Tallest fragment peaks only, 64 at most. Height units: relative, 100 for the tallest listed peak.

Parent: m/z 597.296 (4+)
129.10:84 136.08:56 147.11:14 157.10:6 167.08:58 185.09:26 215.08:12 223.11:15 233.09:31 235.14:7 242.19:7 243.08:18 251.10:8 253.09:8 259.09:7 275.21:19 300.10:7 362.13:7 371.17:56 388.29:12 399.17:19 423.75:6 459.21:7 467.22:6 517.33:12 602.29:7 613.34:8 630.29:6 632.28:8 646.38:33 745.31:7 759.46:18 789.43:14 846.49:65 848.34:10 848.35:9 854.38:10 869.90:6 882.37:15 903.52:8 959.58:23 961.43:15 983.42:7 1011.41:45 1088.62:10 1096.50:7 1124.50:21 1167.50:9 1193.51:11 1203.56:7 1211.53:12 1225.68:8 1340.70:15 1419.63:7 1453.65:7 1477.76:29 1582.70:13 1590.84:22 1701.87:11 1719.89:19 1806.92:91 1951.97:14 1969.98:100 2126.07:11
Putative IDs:
1. EMGVYSELHDHEISIEEIKK (confidence 0.99)
Mods: none
Chemical formula: C104H164N26O36S
Explained intensity: 66%
Bond coverage: 17 of 19
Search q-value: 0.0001
Species: Staphylococcus aureus
Residues whose order the peaks leave open: E1-M2, G3-V4
What each peak is: 129.10 y1-H2O | 136.08 imm Y | 147.11 y1 | 157.10 internal GV | 223.11 internal YS-CO | 233.09 a2 | 242.19 internal IK | 243.08 b2-H2O | 251.10 internal YS | 253.09 internal HD | 259.09 internal EE | 275.21 y2 | 300.10 b3-H2O | 388.29 y3 | 399.17 b4-H2O | 423.75 y7^2+ | 459.21 internal SIEE | 467.22 internal SELH | 517.33 y4 | 613.34 y10^2+ | 646.38 y5 | 759.46 y6 | 846.49 y7 | 959.58 y8 | 1088.62 y9 | 1225.68 y10 | 1340.70 y11 | 1477.76 y12 | 1590.84 y13 | 1701.87 y14-H2O | 1719.89 y14 | 1806.92 y15 | 1951.97 y16-H2O | 1969.98 y16 | 2126.07 y18

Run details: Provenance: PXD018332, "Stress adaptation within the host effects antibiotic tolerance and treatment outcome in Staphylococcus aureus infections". Sample: Staphylococcus aureus. Experimental condition: extract: insoluble protein fraction, trypsin digest. The digesting enzyme was trypsin. MS/MS acquired on Q Exactive.